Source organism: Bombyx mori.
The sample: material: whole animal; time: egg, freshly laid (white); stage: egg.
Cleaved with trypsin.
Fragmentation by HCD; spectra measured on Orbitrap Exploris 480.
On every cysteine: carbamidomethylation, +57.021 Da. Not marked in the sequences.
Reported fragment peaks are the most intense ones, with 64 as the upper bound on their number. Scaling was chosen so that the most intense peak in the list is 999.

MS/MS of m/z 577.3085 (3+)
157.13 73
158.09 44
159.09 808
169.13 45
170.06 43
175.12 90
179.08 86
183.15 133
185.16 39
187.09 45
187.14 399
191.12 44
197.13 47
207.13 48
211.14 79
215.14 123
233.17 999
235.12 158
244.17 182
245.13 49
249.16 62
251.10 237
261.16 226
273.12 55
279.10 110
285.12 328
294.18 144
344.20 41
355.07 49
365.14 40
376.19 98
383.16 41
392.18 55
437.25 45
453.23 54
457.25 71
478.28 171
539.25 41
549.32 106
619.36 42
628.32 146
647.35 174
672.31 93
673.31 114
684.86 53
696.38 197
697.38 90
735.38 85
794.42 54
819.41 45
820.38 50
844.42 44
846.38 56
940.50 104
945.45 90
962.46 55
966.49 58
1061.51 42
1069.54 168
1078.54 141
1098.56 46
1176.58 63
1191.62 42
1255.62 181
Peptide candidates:
1. FITLWENNRVYFK: 99%
Molecular formula: C84H120N20O20
Precursor mass error: +2.8 ppm
Matched intensity: 39%
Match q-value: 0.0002
Marked peaks:
- 159.09: Imm-W
- 233.17: a2
- 261.16: b2
- 294.18: y2
- 344.20: b3-H2O
- 457.25: y3
- 628.32: y9²⁺
- 684.86: y10²⁺
- 735.38: y11²⁺
- 940.50: y7
- 1069.54: y8
- 1255.62: y9